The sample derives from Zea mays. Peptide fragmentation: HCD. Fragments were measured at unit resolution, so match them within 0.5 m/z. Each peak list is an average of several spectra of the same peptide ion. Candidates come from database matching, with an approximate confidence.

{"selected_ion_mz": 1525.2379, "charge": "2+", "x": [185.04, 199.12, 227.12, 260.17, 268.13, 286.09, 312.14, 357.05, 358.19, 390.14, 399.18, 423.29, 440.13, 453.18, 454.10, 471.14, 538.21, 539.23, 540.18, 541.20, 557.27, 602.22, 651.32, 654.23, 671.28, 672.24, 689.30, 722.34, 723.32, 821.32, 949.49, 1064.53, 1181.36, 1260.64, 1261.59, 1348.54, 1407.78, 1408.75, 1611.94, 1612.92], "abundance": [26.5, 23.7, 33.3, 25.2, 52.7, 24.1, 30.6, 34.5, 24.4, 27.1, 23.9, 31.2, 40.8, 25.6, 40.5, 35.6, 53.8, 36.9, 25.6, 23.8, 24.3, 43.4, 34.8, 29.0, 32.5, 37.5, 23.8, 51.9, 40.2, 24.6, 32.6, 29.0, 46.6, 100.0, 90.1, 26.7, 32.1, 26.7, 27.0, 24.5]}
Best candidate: ATIANMSPEYGATMGFFPVDQVALDYLK (confidence 99%)
Mods: none; Molecular formula: C139H209N31O42S2
Assigned peaks: 1260.64 y11, 1261.59 y11 13C, 538.21 y4, 268.13 b3-H2O, 722.34 y6, 1181.36 y21++, 602.22 b6, 454.10 b5-NH3, 672.24 b7-NH3, 471.14 b5, 651.32 y5, 357.05 b4, 949.49 y8, 671.28 b7-H2O, 1407.78 y12, 423.29 y3, 1064.53 y9, 1611.94 y14, 1408.75 y12 13C, 453.18 b5-H2O, 260.17 y2, 821.32 y7, 1612.92 y14 13C, 286.09 b3, 689.30 b7